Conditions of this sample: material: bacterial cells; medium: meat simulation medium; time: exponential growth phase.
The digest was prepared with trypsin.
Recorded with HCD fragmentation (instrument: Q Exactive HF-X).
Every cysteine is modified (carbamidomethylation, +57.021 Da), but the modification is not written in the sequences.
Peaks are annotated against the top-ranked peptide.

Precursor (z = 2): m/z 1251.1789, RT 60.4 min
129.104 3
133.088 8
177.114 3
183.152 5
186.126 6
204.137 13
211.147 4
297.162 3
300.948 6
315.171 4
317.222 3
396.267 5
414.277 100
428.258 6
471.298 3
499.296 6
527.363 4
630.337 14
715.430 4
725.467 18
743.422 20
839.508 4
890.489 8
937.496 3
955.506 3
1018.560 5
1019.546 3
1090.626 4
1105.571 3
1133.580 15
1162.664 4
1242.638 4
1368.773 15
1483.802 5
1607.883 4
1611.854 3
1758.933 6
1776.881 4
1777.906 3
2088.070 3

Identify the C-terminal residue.
K = lysine.

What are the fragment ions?
129.104 y_1-H2O | 183.152 int(IP-CO) | 186.126 b_2 | 204.137 y_2 | 211.147 int(IP) | 297.162 b_3-H2O | 315.171 b_3 | 317.222 y_3 | 396.267 y_4-H2O | 414.277 y_4 | 428.258 b_4 | 471.298 a_5 | 499.296 b_5 | 527.363 y_5 | 630.337 b_6 | 715.430 a_7 | 725.467 y_7 | 743.422 b_7 | 839.508 y_8 | 890.489 b_8 | 1018.560 b_9 | 1133.580 b_10 | 1368.773 y_13 | 1483.802 y_14 | 1611.854 y_15 | 1758.933 y_16 | 1776.881 b_16 | 2088.070 b_19

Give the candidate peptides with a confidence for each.
  GKEIAMIFQDPMTSLNPTIPIGK (0.99)

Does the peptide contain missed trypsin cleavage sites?
The peptide has 1, after K2.